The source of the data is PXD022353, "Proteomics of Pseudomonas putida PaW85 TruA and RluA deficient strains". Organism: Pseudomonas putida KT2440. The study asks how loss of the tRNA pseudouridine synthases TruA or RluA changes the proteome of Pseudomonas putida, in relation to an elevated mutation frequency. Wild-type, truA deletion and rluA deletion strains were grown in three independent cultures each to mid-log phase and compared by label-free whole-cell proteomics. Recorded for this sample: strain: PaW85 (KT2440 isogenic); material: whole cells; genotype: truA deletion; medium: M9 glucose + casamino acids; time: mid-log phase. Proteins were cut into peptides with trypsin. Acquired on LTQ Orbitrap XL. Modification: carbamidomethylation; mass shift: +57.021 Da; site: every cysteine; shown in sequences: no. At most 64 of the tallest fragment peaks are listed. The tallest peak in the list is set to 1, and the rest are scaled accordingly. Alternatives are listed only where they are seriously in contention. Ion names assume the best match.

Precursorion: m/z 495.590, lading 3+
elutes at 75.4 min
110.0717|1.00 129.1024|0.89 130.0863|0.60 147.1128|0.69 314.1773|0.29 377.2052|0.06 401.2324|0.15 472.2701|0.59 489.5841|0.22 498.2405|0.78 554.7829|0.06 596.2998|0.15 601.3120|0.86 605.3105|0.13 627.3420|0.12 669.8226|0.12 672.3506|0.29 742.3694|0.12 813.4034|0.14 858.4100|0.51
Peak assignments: 147.1128 (y1 +K), 377.2052 (y3 +TE), 627.3420 (y5 +HL), 314.1773 (y5++), 742.3694 (y6 +D), 813.4034 (y7 +A), 401.2324 (b3 +RML), 472.2701 (b4 +A), 601.3120 (b5 +E), 672.3506 (b6 +A), 858.4100 (b8 +AD), 498.2405 (b9++ +H), 554.7829 (b10++ +L), 605.3105 (b11++ +T), 669.8226 (b12++ +E), 129.1024 (y1-H2O), 130.0863 (y1-NH3), 596.2998 (b11-H2O++), 489.5841 (precursor-H2O+++), 110.0717 (Imm-H)
Candidates, best first:
  RMLAEAADHLTEK - 0.99
PTMs: none | Formula: C62H105N19O21S | Monoisotopic mass: 1483.7453 Da | Share of listed intensity explained: 100% | Protein match: Ribosomal protein uL3 glutamine methyltransferase (prmB, Q88LV0) | Taxon: Pseudomonas putida